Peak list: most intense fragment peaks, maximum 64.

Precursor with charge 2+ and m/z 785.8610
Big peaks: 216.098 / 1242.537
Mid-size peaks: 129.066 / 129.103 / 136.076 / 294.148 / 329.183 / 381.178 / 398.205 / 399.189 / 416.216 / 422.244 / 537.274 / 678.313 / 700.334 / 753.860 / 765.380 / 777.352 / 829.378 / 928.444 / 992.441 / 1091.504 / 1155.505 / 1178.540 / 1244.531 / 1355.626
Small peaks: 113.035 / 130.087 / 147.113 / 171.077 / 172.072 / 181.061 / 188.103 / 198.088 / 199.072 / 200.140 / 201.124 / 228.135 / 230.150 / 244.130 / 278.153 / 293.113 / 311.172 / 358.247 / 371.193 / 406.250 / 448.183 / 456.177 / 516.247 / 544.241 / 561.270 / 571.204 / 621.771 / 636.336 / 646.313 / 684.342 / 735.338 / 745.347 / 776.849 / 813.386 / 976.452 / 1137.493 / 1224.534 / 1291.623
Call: TNLSYYEYDKM[+15.9949]K [99%]
Formula: C70H103N15O24S
Theoretical neutral mass: 1569.7021 Da
Intensity explained: 86%
Bonds covered: 11 of 11
Source protein: Cytoplasmic tyrosine-protein kinase BMX (BMX, P51813)
Residues: 36-47
Order not fixed by the main ion series: none
Assignments: 147.113 [y1+] | 294.148 [y2+] | 422.244 [y3+] | 537.274 [y4+] | 700.334 [y5+] | 829.378 [y6+] | 992.441 [y7+] | 1155.505 [y8+] | 1242.537 [y9+] | 621.771 [y9++] | 1355.626 [y10+] | 678.313 [y10++] | 735.338 [y11++] | 216.098 [b2+] | 329.183 [b3+] | 416.216 [b4+] | 129.103 [y1-H2O+] | 130.087 [y1-NH3+] | 230.150 [y2-CH4SO+] | 358.247 [y3-CH4SO+] | 636.336 [y5-CH4SO+] | 765.380 [y6-CH4SO+] | 928.444 [y7-CH4SO+] | 1091.504 [y8-CH4SO+] | 1137.493 [y8-H2O+] | 1178.540 [y9-CH4SO+] | 1224.534 [y9-H2O+] | 1291.623 [y10-CH4SO+] | 646.313 [y10-CH4SO++] | 198.088 [b2-H2O+] | 199.072 [b2-NH3+] | 311.172 [b3-H2O+] | 398.205 [b4-H2O+] | 399.189 [b4-NH3+] | 561.270 [b5-H2O+] | 188.103 [a2+] | 753.860 [p-CH4SO++] | 776.849 [p-H2O++] | 777.352 [p-NH3++] | 200.140 [internal NL-CO] | 201.124 [internal LS] | 228.135 [internal NL] | 244.130 [internal DK] | 293.113 [internal YE] | 456.177 [internal YYE] | 571.204 [internal YEYD] | 136.076 [imm Y]

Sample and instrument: Material from Homo sapiens was analysed. The proteins were cleaved with trypsin. For these spectra the fragmentation method was HCD.